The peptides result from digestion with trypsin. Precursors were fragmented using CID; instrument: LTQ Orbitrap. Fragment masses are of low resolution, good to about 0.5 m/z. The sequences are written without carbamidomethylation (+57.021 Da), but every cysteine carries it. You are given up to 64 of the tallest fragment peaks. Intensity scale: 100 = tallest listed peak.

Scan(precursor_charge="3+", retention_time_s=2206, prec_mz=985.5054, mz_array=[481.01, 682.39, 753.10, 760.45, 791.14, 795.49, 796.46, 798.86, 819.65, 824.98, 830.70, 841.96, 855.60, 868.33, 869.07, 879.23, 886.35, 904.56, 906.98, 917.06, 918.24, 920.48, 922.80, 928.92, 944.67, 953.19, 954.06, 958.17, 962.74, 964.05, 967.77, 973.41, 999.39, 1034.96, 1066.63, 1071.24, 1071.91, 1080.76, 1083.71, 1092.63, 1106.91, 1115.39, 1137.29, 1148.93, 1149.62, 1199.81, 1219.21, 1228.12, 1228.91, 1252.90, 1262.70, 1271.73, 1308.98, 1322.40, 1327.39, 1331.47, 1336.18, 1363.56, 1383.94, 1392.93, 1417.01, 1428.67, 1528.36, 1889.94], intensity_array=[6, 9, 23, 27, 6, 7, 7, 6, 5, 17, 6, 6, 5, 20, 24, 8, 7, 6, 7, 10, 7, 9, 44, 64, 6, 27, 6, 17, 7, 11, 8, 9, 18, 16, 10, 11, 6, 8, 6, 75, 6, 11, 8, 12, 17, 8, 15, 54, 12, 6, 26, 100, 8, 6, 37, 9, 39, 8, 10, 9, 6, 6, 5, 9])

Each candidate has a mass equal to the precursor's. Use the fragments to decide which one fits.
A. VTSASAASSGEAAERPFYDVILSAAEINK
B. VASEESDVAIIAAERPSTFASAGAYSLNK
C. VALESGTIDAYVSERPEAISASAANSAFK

Answer: C

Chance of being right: 99%
Fragment ions: [(795.49, "y8"), (1066.63, "y11"), (1363.56, "y14"), (682.39, "y14++"), (760.45, "y15++"), (824.98, "y16++"), (999.39, "y19++"), (1034.96, "y20++"), (1092.63, "y21++"), (1148.93, "y22++"), (1199.81, "y23++"), (1228.12, "y24++"), (1271.73, "y25++"), (1336.18, "y26++"), (1392.93, "y27++"), (928.92, "y27+++"), (1428.67, "y28++"), (886.35, "b9"), (796.46, "b15++"), (1080.76, "b21++"), (1331.47, "b27++"), (1083.71, "y21-H2O++"), (1219.21, "y24-H2O++"), (1262.70, "y25-H2O++"), (1327.39, "y26-H2O++"), (1383.94, "y27-H2O++"), (1322.40, "b27-H2O++"), (868.33, "y17++ or b9-H2O")]